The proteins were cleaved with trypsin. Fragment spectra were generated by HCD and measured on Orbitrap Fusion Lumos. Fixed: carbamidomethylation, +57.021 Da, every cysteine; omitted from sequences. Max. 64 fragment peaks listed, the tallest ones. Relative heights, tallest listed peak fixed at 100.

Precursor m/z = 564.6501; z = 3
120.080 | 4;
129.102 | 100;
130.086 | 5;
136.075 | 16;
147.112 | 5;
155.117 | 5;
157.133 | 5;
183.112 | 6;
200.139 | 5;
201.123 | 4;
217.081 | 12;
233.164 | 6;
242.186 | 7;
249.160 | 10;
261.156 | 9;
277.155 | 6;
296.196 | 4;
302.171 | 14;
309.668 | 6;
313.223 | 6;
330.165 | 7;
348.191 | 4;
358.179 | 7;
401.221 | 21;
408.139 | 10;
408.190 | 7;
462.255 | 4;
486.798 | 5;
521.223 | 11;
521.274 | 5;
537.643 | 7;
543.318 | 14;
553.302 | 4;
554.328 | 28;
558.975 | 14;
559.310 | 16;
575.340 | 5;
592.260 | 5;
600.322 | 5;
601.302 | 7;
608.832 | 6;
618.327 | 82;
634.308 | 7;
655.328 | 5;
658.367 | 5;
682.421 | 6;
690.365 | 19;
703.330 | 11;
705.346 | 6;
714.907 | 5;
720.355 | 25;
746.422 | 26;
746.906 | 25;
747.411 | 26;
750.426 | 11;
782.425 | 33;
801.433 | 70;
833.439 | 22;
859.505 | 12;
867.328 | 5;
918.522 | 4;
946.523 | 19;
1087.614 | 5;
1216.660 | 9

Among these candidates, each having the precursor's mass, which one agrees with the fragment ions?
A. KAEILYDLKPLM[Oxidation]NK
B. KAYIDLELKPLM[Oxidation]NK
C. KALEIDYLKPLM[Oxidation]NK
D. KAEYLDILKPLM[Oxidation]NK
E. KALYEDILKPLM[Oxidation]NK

Option E: KALYEDILKPLM[Oxidation]NK. Match counts for b and y ions: 13 for A, 15 for B, 15 for C, 16 for D and 20 for E.

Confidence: 99%
Marked peaks: 147.112: y1 | 261.156: y2 | 408.190: y3 | 521.274: y4 | 618.327: y5 | 309.668: y5^2+ | 746.422: y6 | 859.505: y7 | 486.798: y8^2+ | 1087.614: y9 | 1216.660: y10 | 608.832: y10^2+ | 690.365: y11^2+ | 746.906: y12^2+ | 782.425: y13^2+ | 200.139: b2 | 313.223: b3 | 720.355: b6 | 833.439: b7 | 946.523: b8 | 129.102: y1-H2O | 130.086: y1-NH3 | 554.328: y5-CH4SO | 601.302: y5-NH3 | 682.421: y6-CH4SO | 600.322: y10-NH3^2+ | 658.367: y11-CH4SO^2+ | 714.907: y12-CH4SO^2+ | 750.426: y13-CH4SO^2+ | 183.112: b2-NH3 | 296.196: b3-NH3 | 703.330: b6-NH3 | 918.522: a8 | 543.318: precursor-CH4SO^3+ | 558.975: precursor-NH3^3+ | 242.186: internal-LK | 249.160: internal-LY-CO | 277.155: internal-LY | 348.191: internal-ALY | 358.179: internal-PLM[Oxidation] | 408.139: internal-YED | 521.223: internal-LYED | 136.075: immonium Y | 559.310: precursor-NH3^3+ isotope | 747.411: y12^2+ isotope